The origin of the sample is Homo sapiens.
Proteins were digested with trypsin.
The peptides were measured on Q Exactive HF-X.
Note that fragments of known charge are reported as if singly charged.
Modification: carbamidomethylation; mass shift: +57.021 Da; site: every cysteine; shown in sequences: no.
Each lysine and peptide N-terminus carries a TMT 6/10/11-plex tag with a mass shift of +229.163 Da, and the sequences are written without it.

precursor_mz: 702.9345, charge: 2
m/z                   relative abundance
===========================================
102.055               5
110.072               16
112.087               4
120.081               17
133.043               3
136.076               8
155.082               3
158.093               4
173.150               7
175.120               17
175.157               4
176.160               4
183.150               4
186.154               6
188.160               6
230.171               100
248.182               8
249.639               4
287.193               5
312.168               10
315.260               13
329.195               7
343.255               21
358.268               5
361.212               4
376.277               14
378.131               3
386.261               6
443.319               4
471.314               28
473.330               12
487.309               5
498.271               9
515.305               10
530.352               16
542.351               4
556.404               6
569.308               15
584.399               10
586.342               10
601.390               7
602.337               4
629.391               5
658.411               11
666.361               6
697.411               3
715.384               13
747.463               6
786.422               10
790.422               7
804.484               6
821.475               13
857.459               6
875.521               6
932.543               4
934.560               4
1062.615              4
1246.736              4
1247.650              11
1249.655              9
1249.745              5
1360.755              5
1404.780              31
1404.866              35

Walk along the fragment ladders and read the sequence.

A precursor at m/z 702.9345 with charge 2+ means a neutral mass of 1403.854 Da.

Reading the y ions from the C-terminus, with water plus a proton (19.018) as the start:
y1 376.277: +357.259 = K(+229.16)
y2 473.330: +97.053 = P
y3 530.352: +57.022 = G
y4 601.390: +71.038 = A
y5 658.411: +57.021 = G
y6 821.475: +163.064 = Y
y7 934.560: +113.085 = L/I
y8 1062.615: +128.055 = Q
Step from the last y ion to MH+: 342.25 = L/I with the terminal +229.16

Here is the b series, read from the N-terminus and starting from a proton (1.007):
b1 343.255: +342.248 = L/I with the terminal +229.16
b2 471.314: +128.059 = Q
b3 584.399: +113.085 = L/I
b4 747.463: +163.064 = Y
b5 804.484: +57.021 = G
b6 875.521: +71.037 = A
b7 932.543: +57.022 = G
Taking water and the last b ion from MH+ leaves 454.31 = a gap (could be K(+229.16) + P, in either order)

matched_peptide = LQIYGAGPK; calculated_mass = 1403.854 Da. The mass differences alone cannot distinguish L from I.

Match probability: 99%
Peaks accounted for: 230.171 cleaved tag, 1404.866 precursor, 471.314 b2, 343.255 b1, 530.352 y3, 376.277 y1, 315.260 a1, 821.475 y6, 473.330 y2, 658.411 y5, 584.399 b3, 136.076 imm Y, 601.390 y4, 747.463 b4, 556.404 a3, 875.521 b6, 804.484 b5, 358.268 y1-H2O, 932.543 b7, 1062.615 y8, 934.560 y7, 443.319 a2